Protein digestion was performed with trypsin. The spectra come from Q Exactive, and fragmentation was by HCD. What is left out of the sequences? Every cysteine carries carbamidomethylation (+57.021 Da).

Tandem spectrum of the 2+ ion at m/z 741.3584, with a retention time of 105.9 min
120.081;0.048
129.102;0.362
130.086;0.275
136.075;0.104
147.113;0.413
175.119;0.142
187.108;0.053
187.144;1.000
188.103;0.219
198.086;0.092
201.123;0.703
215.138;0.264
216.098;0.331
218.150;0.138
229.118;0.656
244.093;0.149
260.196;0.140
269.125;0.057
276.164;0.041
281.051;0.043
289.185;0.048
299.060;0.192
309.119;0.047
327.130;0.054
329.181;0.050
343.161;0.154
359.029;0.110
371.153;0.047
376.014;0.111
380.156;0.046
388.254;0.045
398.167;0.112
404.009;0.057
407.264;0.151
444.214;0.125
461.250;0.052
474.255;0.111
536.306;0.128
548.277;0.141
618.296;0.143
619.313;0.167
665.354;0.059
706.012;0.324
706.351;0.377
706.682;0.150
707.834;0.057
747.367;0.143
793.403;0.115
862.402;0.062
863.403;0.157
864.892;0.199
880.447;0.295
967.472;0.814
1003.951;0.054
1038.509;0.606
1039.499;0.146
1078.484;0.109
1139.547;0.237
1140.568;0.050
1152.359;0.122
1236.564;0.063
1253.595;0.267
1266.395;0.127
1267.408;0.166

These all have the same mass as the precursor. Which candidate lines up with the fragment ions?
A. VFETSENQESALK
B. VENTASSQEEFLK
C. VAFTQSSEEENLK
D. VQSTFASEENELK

B

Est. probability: 0.99
Assigned peaks:
y8	967.472
a2	201.123
b2	229.118
y9	1038.509
y1	147.113
y1-H2O	129.102
NT internal	216.098
y7	880.447
y1-NH3	130.086
y11	1253.595
y10	1139.547
NT-CO internal	188.103
y7-NH3	863.403
b3	343.161
y3	407.264
EN internal	244.093
y11-H2O 2+	618.296
y2	260.196
y4	536.306
b4	444.214
y6	793.403
NT-H2O internal	198.086
y11-NH3	1236.564
y5	665.354
immonium F	120.081